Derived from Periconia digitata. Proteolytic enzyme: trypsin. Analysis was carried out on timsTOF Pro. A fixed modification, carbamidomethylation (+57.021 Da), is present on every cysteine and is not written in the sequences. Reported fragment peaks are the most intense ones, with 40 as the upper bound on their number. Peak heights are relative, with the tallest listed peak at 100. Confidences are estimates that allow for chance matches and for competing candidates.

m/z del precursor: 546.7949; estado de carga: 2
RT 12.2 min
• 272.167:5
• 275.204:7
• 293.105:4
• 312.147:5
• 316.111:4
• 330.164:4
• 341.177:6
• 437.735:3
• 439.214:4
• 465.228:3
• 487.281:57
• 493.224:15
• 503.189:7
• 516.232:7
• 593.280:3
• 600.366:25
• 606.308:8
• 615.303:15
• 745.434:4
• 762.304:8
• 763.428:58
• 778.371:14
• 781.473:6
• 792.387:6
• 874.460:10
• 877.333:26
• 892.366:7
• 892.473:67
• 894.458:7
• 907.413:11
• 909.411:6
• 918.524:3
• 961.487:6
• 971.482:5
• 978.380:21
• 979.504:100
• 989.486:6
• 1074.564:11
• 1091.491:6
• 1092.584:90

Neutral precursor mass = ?
The expression (m/z − 1.00728) × 2 evaluates to 1091.575 Da.

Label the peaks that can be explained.
y2 +KK 275.204 | y4 +PD 487.281 | y5 +L 600.366 | y6 +Y 763.428 | y7 +E 892.473 | y8 +S 979.504 | b3 +LSE 330.164 | b4 +Y 493.224 | b5 +L 606.308 | y7-18 874.460 | y7-18^2 437.735 | y8-18 961.487 | b3-18 312.147 | b8-17^2 465.228 | prec 1092.584 | internal PDK 341.177

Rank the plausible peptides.
#1 LSEYLPDKK	secure, 99%
Another precursor seems to contribute: GEEYVEDPR, charge 2, m/z 547.24; its peaks: y2 272.167 | b3 316.111 | y5 615.303 | y6 778.371 | y7 907.413